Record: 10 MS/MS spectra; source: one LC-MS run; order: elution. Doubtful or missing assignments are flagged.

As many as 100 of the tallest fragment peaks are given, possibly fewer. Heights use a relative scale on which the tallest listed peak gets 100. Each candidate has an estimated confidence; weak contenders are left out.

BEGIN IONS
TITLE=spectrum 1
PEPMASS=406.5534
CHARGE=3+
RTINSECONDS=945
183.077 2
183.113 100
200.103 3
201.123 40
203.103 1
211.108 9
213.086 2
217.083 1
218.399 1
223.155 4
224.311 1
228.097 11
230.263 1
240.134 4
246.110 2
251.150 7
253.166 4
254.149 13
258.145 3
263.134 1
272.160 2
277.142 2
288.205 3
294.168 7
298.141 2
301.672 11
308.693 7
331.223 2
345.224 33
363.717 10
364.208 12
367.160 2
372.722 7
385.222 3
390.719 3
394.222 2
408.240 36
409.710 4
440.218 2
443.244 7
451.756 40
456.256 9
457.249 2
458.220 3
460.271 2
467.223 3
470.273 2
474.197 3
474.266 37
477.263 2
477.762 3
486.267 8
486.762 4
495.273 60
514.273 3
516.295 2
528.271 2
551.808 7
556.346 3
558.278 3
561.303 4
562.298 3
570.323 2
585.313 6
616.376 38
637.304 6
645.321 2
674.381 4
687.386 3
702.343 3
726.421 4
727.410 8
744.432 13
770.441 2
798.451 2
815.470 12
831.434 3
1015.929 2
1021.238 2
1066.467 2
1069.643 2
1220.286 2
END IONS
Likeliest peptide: unknown

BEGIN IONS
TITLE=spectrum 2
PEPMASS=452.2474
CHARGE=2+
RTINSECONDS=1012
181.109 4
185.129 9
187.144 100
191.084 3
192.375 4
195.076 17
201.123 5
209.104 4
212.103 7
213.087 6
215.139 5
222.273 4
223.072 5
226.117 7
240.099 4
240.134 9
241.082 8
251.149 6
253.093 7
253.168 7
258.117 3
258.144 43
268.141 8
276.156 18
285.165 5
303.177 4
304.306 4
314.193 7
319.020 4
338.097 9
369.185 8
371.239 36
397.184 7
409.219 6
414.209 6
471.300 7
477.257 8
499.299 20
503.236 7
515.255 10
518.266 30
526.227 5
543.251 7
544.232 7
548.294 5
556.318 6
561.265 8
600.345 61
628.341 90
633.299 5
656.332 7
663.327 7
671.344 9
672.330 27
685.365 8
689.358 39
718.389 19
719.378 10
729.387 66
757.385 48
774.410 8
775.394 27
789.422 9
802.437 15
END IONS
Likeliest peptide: TRQLEEK - less likely, 25%; else TLLNWEK - less likely, 15%
Peak labels for the leading candidate: 628.341 (b5), 729.387 (a6), 600.345 (a5), 757.385 (b6), 258.144 (y2-H2O), 499.299 (b4), 276.156 (y2), 802.437 (y6), 369.185 (b3-NH3), 471.300 (a4)

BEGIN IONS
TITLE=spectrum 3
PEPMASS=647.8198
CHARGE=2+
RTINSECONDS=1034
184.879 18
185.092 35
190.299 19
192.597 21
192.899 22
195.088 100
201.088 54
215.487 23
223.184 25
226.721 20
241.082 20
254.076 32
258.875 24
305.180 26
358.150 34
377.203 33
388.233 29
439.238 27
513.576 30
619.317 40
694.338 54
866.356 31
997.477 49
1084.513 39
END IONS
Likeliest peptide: unassigned

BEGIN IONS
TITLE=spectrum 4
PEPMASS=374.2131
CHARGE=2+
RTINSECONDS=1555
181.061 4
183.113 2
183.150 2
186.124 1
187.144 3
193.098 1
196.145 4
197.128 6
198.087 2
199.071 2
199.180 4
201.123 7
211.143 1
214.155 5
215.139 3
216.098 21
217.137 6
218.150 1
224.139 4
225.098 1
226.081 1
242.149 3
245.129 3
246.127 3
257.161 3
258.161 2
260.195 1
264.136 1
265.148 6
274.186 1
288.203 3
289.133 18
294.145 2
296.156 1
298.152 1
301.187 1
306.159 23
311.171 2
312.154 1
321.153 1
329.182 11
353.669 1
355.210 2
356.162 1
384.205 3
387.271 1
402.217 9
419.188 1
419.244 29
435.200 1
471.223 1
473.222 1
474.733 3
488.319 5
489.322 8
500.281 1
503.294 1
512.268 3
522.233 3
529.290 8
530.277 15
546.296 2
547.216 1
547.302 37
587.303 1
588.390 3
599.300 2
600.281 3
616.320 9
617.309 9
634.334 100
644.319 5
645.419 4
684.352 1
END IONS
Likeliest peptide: unknown

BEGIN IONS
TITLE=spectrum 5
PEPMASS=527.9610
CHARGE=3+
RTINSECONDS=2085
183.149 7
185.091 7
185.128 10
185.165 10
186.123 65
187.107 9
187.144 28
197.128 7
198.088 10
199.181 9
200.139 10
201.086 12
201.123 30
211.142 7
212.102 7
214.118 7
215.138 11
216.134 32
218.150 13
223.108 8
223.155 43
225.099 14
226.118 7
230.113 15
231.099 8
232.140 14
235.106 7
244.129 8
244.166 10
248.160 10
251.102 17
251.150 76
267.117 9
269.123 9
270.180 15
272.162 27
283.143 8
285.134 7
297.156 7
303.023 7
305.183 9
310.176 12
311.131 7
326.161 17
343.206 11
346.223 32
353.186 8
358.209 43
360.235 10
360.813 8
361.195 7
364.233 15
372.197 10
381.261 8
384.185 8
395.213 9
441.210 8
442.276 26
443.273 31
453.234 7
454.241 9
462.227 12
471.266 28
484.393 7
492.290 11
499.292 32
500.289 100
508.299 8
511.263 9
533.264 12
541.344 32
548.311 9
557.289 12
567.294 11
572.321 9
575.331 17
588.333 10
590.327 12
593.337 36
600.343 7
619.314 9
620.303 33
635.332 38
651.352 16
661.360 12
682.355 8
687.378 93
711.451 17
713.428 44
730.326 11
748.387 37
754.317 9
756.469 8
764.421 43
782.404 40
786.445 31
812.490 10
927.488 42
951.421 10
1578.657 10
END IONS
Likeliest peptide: HLLQTLQSATEGRK - almost certain, 98%
Mods: none | Theoretical neutral mass: 1580.8635 Da | Precursor mass error: -1.4 ppm | Cleavages seen: 8 of 13 | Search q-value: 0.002
Peak labels: 251.150 (b2), 223.155 (a2), 748.387 (y7), 593.337 (b5), 346.223 (b3-H2O), 471.266 (y4-H2O), 575.331 (b5-H2O), 364.233 (b3), 590.327 (y5), 661.360 (y6), 343.206 (y3-NH3), 492.290 (b4), 360.235 (y3)

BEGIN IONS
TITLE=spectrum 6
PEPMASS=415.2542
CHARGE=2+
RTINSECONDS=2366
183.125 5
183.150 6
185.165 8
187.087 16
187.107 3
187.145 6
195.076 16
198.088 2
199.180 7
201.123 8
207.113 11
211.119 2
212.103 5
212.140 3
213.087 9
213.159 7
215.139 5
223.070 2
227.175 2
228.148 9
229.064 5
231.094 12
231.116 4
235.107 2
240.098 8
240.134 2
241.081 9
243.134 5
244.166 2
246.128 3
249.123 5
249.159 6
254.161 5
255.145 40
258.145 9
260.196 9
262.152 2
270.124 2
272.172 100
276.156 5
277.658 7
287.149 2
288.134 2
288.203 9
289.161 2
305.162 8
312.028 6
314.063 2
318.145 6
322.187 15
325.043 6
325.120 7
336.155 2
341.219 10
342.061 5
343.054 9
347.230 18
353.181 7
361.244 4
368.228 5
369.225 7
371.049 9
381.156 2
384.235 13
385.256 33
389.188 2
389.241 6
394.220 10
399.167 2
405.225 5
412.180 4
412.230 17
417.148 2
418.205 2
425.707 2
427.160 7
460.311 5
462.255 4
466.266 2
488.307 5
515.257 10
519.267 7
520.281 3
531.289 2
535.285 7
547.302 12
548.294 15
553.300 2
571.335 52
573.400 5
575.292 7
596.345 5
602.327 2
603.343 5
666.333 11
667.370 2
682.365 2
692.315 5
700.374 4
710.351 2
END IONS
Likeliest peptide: no peptide assigned

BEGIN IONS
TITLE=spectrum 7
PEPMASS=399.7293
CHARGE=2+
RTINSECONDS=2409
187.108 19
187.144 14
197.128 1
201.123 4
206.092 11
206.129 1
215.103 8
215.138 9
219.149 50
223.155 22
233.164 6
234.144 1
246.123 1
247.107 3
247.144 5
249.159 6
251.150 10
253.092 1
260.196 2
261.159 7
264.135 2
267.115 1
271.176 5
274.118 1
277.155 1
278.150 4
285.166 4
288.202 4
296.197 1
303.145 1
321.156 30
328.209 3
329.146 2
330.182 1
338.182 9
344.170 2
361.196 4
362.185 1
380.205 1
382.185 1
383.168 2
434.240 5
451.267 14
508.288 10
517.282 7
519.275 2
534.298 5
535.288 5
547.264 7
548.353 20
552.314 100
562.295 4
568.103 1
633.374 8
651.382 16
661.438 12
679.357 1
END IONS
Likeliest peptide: not identified

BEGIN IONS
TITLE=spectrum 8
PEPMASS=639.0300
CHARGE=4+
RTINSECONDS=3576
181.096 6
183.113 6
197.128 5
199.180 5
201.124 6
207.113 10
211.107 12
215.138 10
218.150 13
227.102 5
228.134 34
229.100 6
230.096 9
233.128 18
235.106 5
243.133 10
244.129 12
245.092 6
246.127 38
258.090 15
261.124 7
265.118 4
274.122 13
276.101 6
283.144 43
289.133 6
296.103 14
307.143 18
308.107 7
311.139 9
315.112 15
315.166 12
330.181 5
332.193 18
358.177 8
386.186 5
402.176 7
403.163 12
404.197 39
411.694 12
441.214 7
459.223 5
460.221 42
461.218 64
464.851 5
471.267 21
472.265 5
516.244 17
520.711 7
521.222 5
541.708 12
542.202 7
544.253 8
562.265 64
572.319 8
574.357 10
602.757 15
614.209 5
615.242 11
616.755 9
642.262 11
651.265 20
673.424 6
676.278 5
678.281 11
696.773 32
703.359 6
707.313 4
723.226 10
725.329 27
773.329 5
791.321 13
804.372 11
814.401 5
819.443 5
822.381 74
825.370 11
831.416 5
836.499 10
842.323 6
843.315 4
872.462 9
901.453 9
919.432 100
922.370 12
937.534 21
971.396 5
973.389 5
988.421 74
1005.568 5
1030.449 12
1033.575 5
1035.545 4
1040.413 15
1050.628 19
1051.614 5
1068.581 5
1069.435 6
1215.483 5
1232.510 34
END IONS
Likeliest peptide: unassigned

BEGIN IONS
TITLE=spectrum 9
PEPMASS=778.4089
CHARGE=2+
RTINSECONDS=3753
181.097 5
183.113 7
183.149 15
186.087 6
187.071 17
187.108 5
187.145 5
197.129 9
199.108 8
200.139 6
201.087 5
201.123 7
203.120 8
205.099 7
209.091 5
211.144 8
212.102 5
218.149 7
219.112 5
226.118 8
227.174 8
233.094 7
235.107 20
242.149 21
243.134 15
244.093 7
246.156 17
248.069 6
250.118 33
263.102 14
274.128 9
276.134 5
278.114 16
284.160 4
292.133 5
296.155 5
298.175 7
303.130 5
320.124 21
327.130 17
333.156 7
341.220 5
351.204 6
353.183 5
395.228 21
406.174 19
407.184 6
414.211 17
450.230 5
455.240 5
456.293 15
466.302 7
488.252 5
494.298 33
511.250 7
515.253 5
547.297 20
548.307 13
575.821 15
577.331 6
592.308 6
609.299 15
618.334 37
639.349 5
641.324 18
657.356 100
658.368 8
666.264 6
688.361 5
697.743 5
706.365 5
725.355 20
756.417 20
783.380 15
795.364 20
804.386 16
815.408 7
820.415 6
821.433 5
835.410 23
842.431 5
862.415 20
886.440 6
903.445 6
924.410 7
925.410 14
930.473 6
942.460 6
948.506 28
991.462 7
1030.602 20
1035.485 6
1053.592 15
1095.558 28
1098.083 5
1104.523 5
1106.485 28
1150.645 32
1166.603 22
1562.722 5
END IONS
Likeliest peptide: unidentified

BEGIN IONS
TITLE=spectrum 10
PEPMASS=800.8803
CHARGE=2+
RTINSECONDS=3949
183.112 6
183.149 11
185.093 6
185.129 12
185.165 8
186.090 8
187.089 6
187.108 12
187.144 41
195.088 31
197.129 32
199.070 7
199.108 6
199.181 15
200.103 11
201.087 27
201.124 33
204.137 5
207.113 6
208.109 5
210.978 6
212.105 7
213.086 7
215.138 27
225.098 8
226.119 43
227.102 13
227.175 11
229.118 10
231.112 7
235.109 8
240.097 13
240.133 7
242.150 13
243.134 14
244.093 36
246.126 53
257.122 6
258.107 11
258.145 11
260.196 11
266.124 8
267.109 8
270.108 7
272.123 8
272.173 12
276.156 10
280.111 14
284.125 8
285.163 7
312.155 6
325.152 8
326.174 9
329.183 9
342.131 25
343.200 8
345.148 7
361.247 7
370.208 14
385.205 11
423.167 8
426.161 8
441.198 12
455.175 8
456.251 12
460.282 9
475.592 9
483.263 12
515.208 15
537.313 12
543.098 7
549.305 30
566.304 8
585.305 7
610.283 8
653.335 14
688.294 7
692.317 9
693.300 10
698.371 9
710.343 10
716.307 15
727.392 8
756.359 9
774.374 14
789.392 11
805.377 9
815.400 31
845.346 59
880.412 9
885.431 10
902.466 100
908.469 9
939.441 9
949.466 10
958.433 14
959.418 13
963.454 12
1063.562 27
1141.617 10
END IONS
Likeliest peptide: none found

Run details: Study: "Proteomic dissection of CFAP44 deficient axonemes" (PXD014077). Sample from Leishmania mexicana MHOM/GT/2001/U1103. Conditions of this sample: strain: MHOM/GT/2001/U1103 Cas9 T7; material: flagellar skeletons (axonemes) of promastigotes; genotype: parental (Cas9 T7); extract: detergent- and salt-insoluble flagellar skeleton fraction. Peptides were produced with trypsin as the protease. Acquisition details: instrument Q Exactive, fragmentation HCD.